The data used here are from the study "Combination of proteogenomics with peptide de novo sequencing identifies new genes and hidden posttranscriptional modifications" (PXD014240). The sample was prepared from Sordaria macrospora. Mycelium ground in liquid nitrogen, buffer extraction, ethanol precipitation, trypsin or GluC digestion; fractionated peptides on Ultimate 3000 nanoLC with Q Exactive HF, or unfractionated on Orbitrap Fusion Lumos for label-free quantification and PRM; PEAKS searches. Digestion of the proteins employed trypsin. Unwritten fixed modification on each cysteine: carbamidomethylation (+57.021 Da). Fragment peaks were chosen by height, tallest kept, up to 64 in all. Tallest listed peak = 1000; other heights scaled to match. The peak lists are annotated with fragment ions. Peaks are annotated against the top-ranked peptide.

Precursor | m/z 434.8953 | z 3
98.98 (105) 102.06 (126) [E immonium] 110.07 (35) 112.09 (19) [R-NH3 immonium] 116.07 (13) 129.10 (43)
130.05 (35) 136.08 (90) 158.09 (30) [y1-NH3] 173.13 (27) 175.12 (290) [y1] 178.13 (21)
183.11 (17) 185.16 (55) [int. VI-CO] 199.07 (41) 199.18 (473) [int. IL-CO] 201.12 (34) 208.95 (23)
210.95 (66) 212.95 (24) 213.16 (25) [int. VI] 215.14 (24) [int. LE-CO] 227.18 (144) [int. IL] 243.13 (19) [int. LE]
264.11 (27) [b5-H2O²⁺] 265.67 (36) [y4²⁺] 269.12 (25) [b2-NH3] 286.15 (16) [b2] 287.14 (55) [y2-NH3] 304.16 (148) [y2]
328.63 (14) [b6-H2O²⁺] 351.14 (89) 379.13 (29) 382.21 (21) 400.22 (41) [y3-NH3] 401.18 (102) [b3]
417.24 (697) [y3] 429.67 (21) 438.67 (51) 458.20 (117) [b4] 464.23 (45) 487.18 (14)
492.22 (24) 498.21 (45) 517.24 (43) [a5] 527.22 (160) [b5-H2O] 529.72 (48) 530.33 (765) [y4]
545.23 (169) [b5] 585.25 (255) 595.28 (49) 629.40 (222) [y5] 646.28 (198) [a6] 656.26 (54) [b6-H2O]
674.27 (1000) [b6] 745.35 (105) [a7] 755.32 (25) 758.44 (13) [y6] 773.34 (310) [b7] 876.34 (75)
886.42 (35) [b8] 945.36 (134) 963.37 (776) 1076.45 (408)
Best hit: REDGSEVILER
Confidence: 0.99
Modified residues: none
Chemical formula: C53H91N17O21
Calculated monoisotopic mass: 1301.6575 Da
Bonds covered: 9 of 10
Measured neutral mass: 1301.664 Da
Order taken from the database: R1-E2